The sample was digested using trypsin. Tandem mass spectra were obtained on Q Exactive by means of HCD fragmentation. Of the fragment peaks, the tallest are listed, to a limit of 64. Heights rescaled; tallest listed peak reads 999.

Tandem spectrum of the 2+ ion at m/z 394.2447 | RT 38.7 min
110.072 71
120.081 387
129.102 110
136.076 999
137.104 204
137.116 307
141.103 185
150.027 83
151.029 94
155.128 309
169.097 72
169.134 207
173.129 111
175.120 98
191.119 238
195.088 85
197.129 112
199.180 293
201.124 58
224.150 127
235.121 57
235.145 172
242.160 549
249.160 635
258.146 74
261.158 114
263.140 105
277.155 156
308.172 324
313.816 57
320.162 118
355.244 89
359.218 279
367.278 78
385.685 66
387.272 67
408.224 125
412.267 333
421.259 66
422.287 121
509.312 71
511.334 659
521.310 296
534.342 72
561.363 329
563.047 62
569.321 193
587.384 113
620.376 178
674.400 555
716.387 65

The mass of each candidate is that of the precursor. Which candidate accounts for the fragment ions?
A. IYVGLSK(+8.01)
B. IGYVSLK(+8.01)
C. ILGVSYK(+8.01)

Answer: A
The b and y ion matches total 7 for A, 3 for B and 2 for C.

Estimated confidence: near certain, 99%
Assignments: Y immonium 136.076, y5 511.334, a2 249.160, y6 674.400, y2 242.160, y4 412.267, y1 155.128, y1-H2O 137.116, internal YV-CO 235.145, b2 277.155, y2-H2O 224.150, internal YVG 320.162, internal LS-CO 173.129, internal YV 263.140, y3 355.244, internal GLS 258.146, internal LS 201.124